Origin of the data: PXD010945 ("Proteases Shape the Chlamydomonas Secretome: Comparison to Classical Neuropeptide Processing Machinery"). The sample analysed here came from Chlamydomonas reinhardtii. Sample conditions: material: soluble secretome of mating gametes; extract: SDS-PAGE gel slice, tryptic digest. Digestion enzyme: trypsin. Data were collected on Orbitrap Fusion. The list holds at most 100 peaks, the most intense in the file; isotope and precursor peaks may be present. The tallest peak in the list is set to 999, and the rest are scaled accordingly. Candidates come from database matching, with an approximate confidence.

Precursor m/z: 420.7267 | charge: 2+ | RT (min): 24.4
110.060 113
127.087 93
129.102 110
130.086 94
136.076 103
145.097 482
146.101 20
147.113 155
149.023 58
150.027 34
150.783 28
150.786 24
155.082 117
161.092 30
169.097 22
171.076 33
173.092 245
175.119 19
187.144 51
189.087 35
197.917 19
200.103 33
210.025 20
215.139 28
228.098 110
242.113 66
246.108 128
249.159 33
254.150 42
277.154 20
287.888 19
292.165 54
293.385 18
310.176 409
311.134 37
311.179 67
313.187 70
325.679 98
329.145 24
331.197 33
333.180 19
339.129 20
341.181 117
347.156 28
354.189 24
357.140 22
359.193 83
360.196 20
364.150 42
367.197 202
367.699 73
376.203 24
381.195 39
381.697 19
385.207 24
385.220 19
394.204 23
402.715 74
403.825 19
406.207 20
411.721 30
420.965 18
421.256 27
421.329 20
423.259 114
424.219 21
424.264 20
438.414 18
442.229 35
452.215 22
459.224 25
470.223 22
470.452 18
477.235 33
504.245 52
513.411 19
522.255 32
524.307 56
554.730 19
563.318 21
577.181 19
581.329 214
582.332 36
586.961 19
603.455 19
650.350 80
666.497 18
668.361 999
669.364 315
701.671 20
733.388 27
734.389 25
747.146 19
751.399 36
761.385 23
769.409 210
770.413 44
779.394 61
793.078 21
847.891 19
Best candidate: ATSGTLYK
Probability: 0.99
Modified residues: none
Formula: C37H61N9O13
Theoretical neutral mass: 839.4389 Da
Precursor error: -0.0 ppm
Intensity explained: 70%
Backbone bonds with an ion: 7 of 7
Source protein: dihydroxy-acid dehydratase (CHLRE_03g206600v5, A8IX80)
Organism: Chlamydomonas reinhardtii
Measured neutral mass: 839.439 Da
Fragment assignments: y1-H2O = 129.102 | y1-NH3 = 130.086 | imm. Y = 136.076 | a2 = 145.097 | a2 iso1 = 146.101 | y1 = 147.113 | b2-H2O = 155.082 | internal-TS-CO = 161.092 | internal-TS-H2O = 171.076 | b2 = 173.092 | internal-TL-CO = 187.144 | internal-TS = 189.087 | internal-TL = 215.139 | internal-TSG-H2O = 228.098 | b3-H2O = 242.113 | internal-TSG = 246.108 | internal-LY-CO = 249.159 | internal-LY = 277.154 | y2-H2O = 292.165 | y2 = 310.176 | y2 iso1 = 311.179 | y6-H2O 2+ = 325.679 | internal-TSGT = 347.156 | internal-SGTL = 359.193 | internal-SGTL iso1 = 360.196 | y7-H2O 2+ = 376.203 | y7 2+ = 385.207 | prec-H2O 2+ = 411.721 | y3 = 423.259 | y3 iso1 = 424.264 | y4 = 524.307 | y5-H2O = 563.318 | y5 = 581.329 | y5 iso1 = 582.332 | y6-H2O = 650.350 | y6 = 668.361 | y6 iso1 = 669.364 | y7-H2O = 751.399 | y7 = 769.409 | y7 iso1 = 770.413